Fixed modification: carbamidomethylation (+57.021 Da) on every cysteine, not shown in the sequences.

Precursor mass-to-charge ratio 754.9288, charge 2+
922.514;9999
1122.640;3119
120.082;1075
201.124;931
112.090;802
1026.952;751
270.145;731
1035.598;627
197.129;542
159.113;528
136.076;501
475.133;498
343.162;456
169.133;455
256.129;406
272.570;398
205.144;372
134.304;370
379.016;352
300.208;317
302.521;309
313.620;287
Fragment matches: 922.514 [y8] | 1035.598 [y9 +L] | 1122.640 [y10 +S] | 201.124 [b2 +IS] | 270.145 [b3-H2O] | 169.133 [internal PV-CO] | 197.129 [internal PV] | 120.082 [imm(F)]
ID: ISSVSLPVFSIFGR
How sure: 90%
Calculated mass: 1507.8399 Da
Mass error: +2.1 ppm
Cleavages seen: 4 of 13
Protein: Transporter (TPE_2356, S5ZWP9)
Position in protein: 294-307
Measured neutral mass: 1507.843 Da

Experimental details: Experimental condition: organism: Treponema pedis; material: cell pellet. The digestion used trypsin. Acquisition was done on Q Exactive.